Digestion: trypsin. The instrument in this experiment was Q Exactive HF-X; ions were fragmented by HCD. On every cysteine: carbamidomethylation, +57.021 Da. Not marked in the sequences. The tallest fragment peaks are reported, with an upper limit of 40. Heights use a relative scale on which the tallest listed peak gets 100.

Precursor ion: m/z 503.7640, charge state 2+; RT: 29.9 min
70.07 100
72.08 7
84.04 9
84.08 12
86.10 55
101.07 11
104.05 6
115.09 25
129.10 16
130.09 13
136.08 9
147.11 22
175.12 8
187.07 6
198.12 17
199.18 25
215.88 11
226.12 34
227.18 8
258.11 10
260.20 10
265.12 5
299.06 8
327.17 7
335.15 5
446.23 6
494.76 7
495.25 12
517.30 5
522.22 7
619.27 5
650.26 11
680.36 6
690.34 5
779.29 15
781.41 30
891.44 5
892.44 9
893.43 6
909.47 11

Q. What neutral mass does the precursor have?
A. By the relation M = (m/z − 1.00728) × 2, M is 1005.513 Da.

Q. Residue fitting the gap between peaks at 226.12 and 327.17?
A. For a gap of 101.05, the match is threonine (T), with residue mass 101.05.

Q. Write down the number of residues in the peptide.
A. A total of 8 residues.

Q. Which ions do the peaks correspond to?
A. y1 (147.11), y2 (260.20), y4 (517.30), y5 (680.36), y6 (781.41), y7 (909.47), b2 (226.12), b3 (327.17), b5 (619.27), y1-H2O (129.10), y1-NH3 (130.09), y7-NH3 (892.44), y7-H2O 2+ (446.23), a2 (198.12), precursor-H2O 2+ (494.76), precursor-NH3 2+ (495.25), internal EQ (258.11), internal TY (265.12), internal QTYE (522.22), imm. P (70.07), imm. E-H2O (84.04), imm. K-NH3 (84.08), imm. L/I (86.10), imm. Q (101.07), imm. Y (136.08)

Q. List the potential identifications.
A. PQTYEQIK
ID confidence: very strong
Not ruled out: none

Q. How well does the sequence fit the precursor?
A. Calculated m/z 503.7638 implies an error of +0.3 ppm.

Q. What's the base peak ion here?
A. Ion: imm. P. m/z: 70.07. Corresponds to the immonium ion of proline.

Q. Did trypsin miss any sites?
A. Zero.